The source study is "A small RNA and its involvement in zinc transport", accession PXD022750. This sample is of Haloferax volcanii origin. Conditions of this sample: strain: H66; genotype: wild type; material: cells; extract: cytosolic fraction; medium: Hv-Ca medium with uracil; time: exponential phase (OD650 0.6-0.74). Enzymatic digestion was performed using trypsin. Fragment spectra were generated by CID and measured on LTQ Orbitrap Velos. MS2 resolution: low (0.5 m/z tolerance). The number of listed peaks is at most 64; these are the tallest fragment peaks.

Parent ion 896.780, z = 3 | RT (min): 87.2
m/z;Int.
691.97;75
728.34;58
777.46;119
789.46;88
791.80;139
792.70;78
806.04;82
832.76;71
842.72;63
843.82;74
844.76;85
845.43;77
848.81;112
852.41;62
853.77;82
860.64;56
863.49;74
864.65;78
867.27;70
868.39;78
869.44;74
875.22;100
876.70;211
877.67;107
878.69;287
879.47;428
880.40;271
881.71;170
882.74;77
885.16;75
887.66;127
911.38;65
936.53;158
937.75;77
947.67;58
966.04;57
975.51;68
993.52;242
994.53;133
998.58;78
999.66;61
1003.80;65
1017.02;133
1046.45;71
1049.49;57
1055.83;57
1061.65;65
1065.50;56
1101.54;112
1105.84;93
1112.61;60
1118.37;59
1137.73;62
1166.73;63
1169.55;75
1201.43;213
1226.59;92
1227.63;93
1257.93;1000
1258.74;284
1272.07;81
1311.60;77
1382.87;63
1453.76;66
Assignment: ELLVDAVDDLDLAAELGFDDAEAIR
Chance of being right: 90%
Formula: C117H186N28O44
Bond coverage: 9 of 24
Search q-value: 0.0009
Protein's organism: Haloferax volcanii
Neutral mass: 2687.318 Da
Stretches of unproven order: E1-L12, D19-A23
Interpreted peaks: 691.97 is b13++ | 789.46 is y7 | 791.80 is b15++ | 848.81 is b16++ | 936.53 is y8 | 993.52 is y9 | 994.53 is y9 13C | 1201.43 is b23++ | 1257.93 is b24++ | 1311.60 is b12 | 1382.87 is b13 | 1453.76 is b14